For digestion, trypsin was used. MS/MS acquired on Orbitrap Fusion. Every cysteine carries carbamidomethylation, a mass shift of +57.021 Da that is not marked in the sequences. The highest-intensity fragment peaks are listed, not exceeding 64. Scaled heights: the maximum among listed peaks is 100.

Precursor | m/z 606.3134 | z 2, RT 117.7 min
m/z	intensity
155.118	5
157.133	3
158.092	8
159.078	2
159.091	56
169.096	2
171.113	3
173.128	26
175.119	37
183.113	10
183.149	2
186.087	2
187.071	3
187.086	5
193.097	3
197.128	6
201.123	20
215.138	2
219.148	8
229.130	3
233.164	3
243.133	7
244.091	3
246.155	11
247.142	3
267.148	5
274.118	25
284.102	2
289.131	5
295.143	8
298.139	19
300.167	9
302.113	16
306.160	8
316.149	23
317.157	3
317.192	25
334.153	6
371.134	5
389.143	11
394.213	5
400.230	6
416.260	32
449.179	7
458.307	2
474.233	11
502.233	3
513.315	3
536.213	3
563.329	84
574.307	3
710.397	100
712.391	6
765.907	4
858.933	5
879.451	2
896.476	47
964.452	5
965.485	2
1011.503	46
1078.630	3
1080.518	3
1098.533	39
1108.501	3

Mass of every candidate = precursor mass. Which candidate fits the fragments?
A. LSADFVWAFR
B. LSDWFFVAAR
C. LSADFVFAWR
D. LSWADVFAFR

Choice B, LSDWFFVAAR. Matches among the b and y ions: 4 for A, 12 for B, 4 for C and 4 for D.

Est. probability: 99%
Assignments: 158.092 y1-NH3; 159.091 Imm-W; 171.113 internal-VA; 173.128 a2; 175.119 y1; 183.113 b2-H2O; 201.123 b2; 219.148 internal-FV-CO; 229.130 y2-NH3; 246.155 y2; 247.142 internal-FV; 267.148 internal-FF-CO; 274.118 internal-DW-CO; 295.143 internal-FF; 298.139 b3-H2O; 300.167 y3-NH3; 302.113 internal-DW; 306.160 internal-WF-CO; 316.149 b3; 317.192 y3; 334.153 internal-WF; 371.134 internal-SDW-H2O; 389.143 internal-SDW; 394.213 internal-FFV; 416.260 y4; 449.179 internal-DWF; 474.233 a4; 502.233 b4; 536.213 internal-SDWF; 563.329 y5; 710.397 y6; 879.451 y7-NH3; 896.476 y7; 1011.503 y8; 1080.518 y9-H2O; 1098.533 y9